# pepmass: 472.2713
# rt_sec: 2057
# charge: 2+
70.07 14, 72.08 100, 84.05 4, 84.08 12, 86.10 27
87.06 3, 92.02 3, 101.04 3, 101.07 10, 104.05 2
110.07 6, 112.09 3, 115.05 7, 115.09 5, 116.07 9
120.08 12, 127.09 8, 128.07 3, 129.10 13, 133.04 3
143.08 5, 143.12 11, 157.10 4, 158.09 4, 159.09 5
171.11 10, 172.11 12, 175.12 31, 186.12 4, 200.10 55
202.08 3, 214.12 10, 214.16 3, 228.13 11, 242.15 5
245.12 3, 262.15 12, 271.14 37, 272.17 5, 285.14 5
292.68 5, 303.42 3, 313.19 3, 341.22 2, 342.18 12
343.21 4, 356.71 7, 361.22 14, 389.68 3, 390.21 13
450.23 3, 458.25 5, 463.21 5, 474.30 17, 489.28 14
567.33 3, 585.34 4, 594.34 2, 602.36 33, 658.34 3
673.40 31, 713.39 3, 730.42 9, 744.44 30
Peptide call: (carb)-AVQLVSQR - high
Chemical formula: C39H70N14O13 | Calculated monoisotopic mass: 942.5247 Da | Matched intensity: 46% | From protein: DUF255 domain-containing protein (NITINOP_2315, A0A0S4KSG6) | Taxon: Candidatus Nitrospira | Order not fixed by the main ion series: S6-Q7
Fragment ions:
72.08,Imm-V
84.05,Imm-Q-NH3
86.10,Imm-L/I
87.06,a1
101.07,Imm-Q
112.09,Imm-R-NH3
115.05,b1
158.09,y1-NH3
175.12,y1
186.12,a2
214.12,b2
214.16,int(QL-CO)
228.13,int(VQ)
242.15,int(QL)
292.68,y5-H2O++
341.22,int(VQL)
342.18,b3
356.71,y6-H2O++
390.21,y3
489.28,y4
585.34,y5-NH3
602.36,y5
713.39,y6-NH3
730.42,y6

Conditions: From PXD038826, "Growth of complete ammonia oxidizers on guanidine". Source organism: Candidatus Nitrospira inopinata. Proteins were cut into peptides with trypsin. MS instrument: Q Exactive HF | fragmentation: HCD.